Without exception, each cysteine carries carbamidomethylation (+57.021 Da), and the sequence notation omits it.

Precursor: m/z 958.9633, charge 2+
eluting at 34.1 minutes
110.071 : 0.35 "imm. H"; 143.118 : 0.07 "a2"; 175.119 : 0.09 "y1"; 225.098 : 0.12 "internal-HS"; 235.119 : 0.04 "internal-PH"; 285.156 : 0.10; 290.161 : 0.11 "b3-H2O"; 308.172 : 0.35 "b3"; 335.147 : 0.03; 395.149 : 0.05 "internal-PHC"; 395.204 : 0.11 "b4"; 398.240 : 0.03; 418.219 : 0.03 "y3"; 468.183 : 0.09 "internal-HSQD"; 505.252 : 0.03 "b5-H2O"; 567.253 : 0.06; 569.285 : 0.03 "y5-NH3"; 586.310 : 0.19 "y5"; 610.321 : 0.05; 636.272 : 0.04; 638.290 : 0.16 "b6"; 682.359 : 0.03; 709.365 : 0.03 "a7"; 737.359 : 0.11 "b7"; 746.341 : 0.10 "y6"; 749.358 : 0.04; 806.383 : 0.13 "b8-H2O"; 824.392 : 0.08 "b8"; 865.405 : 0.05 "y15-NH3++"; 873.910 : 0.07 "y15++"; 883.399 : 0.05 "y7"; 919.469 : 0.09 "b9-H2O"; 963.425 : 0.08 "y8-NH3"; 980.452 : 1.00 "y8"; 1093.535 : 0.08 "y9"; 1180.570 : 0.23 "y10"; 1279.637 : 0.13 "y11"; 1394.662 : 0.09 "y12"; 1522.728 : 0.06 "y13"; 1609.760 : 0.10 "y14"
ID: AVHSQDVSIPHCPAGWR
Confidence in the match: 0.99
Could also be: -
PTMs: only the fixed ones
Error: +0.5 ppm
Matched intensity: 92%
Bond coverage: 13 of 16
Species: Homo sapiens
Residues the ladder does not order: A1-V2, P13-A14, G15-W16

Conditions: organism=Homo sapiens. Conditions of this sample: clinical group: histologically normal; time: adult; material: kidney; extract: basic reversed-phase peptide fractionation; method: basic reversed-phase fractionation, LTQ Orbitrap Velos; fraction: 11. Note that fragmentation was by HCD.